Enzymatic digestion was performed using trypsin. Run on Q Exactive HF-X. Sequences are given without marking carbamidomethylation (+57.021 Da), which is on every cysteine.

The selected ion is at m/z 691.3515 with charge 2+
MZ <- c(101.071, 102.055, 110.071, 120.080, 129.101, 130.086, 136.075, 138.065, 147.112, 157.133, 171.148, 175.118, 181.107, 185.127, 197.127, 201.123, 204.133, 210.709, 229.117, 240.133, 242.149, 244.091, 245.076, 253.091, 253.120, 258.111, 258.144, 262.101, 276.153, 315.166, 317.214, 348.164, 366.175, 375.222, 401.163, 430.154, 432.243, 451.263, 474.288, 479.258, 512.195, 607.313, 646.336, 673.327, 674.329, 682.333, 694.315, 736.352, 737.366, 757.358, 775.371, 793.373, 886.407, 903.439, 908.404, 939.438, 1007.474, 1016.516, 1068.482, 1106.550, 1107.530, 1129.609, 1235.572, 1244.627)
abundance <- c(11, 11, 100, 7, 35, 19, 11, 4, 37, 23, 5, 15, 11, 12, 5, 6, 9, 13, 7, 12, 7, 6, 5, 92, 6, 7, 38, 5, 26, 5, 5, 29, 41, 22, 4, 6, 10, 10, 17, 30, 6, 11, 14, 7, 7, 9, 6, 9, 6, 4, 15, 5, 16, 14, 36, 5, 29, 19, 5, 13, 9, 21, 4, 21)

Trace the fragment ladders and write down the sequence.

Precursor m/z 691.3515 at 2+ works out to 1380.688 Da neutral mass.

y series from the C-terminal end, starting value H2O + H+ (19.018):
y1 147.112: +128.094 = K
y2 276.153: +129.041 = E
y3 375.222: +99.069 = V
y4 474.288: +99.066 = V
y6 646.336: +172.048 = a gap (could be D + G, in either order)
y7 775.371: +129.035 = E
y8 903.439: +128.068 = Q
y9 1016.516: +113.077 = L/I
y10 1129.609: +113.093 = L/I
y11 1244.627: +115.018 = D
Interval from the last y ion to the full peptide (MH+): 137.07 = H

b ladder (N-terminus first), start = proton (1.007):
b2 253.091: +252.084 = a gap (could be D + H, in either order)
b3 366.175: +113.084 = L/I
b4 479.258: +113.083 = L/I
b5 607.313: +128.055 = Q
b6 736.352: +129.039 = E
b7 793.373: +57.021 = G
b8 908.404: +115.031 = D
b9 1007.474: +99.070 = V
b10 1106.550: +99.076 = V
How far from the last b ion to MH+ minus water? 257.14 = a gap (could be A + W, or E + K, or R + T, in either order)

Match: HDLLQEGDVVEK, calculated mass 1380.689 Da. The masses do not tell L from I, so that choice is not read from the ladders.

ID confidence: high, 99%
Labelled peaks: 101.07 -> immonium Q; 102.06 -> immonium E; 110.07 -> immonium H; 129.10 -> y(1)-H2O; 130.09 -> y(1)-NH3; 147.11 -> y(1); 201.12 -> internal DL-CO; 229.12 -> internal DL; 242.15 -> internal LQ; 253.09 -> b(2); 258.14 -> y(2)-H2O; 276.15 -> y(2); 348.16 -> b(3)-H2O; 366.18 -> b(3); 375.22 -> y(3); 401.16 -> internal EGDV; 430.15 -> internal QEGD; 451.26 -> a(4); 474.29 -> y(4); 479.26 -> b(4); 607.31 -> b(5); 646.34 -> y(6); 682.33 -> p-H2O++; 736.35 -> b(6); 757.36 -> y(7)-H2O; 775.37 -> y(7); 793.37 -> b(7); 886.41 -> y(8)-NH3; 903.44 -> y(8); 908.40 -> b(8); 1007.47 -> b(9); 1016.52 -> y(9); 1106.55 -> b(10); 1129.61 -> y(10); 1235.57 -> b(11); 1244.63 -> y(11)